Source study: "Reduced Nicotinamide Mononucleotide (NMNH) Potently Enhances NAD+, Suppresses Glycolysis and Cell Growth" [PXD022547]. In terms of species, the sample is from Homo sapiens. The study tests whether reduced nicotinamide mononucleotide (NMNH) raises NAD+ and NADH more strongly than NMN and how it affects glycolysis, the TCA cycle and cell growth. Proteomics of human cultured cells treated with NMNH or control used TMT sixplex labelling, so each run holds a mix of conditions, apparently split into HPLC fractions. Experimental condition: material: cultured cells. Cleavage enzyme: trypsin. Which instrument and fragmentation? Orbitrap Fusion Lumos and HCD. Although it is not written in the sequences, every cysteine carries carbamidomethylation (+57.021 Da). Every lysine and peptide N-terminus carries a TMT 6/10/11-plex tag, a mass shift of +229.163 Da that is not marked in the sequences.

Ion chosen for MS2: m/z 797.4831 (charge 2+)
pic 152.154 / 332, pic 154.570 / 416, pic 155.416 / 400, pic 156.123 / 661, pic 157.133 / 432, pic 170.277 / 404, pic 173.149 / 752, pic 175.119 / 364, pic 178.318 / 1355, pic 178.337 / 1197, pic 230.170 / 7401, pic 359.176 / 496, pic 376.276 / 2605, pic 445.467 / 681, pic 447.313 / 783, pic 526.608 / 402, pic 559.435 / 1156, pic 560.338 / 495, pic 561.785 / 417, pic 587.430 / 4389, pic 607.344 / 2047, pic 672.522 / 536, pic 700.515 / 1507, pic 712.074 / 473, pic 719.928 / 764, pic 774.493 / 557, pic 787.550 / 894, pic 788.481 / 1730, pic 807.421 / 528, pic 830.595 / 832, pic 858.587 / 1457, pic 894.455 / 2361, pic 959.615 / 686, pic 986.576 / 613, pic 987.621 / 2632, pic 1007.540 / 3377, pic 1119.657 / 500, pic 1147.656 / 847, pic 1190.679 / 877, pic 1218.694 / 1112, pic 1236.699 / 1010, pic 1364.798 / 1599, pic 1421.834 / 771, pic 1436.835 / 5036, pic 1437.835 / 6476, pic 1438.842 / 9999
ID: KLSAECAK
Conf.: secure, 99%
Modified residues: only the fixed ones
Chemical formula: C61[13C]12H127N14[15N]3O19S
Monoisotopic mass: 1592.9528 Da
Explained intensity: 48%
Cleavages seen: 7 of 7
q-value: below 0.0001
Protein match: Insulin-degrading enzyme (IDE, P14735)
Precursor neutral mass: 1592.952 Da
What each peak is:
cleaved tag: 230.170
y1: 376.276
y2: 447.313
a1: 559.435
b1: 587.430
y3: 607.344
a2: 672.522
b2: 700.515
b3: 787.550
p-H2O^2: 788.481
y5: 807.421
b4: 858.587
y6: 894.455
b5: 987.621
y7: 1007.540
a6: 1119.657
b6: 1147.656
b7: 1218.694